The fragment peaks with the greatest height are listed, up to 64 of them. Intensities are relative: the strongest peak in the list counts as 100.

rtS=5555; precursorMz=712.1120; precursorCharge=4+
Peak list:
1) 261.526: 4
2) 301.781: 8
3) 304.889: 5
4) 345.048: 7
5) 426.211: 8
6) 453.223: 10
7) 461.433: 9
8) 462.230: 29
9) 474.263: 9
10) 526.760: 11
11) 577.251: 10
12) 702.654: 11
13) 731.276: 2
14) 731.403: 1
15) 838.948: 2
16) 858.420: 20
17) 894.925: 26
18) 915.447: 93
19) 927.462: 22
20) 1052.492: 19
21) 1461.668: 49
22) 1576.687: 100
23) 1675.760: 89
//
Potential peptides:
1) QWGVKPTFILVDFFDHGPAIDTADR - probable
Modifications: none
Molecular formula: C133H193N33O37
Calculated mass: 2844.4235 Da
Precursor error: -1.6 ppm
Bonds covered: 9 of 24
Source protein: PLC-like phosphodiesterase (SMACR_01907, A0A8S8ZVF4)
Residues: 327-351
Protein's organism: Sordaria macrospora
Measured neutral mass: 2844.419 Da
Stretches of unproven order: Q1-I9, F13-D15, P18-I20, T22-R25
Interpreted peaks: y14 at 1576.69, y9 at 915.45, y15 at 1675.76, y13 at 1461.67, y4 at 462.23, y16^2 at 894.93, b8-NH3 at 927.46, y8 at 858.42, y10 at 1052.49, y10^2 at 526.76, y5 at 577.25, b4-H2O at 453.22

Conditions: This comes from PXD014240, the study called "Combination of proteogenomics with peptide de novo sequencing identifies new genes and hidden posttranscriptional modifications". Sample: Sordaria macrospora. Experimental condition: strain: R19027 (wild type); genotype: wild type; genome: PRJNA391581; material: mycelium; time: 7 days; medium: BMM liquid medium; method: trypsin digestion, pH 8. Protease: trypsin.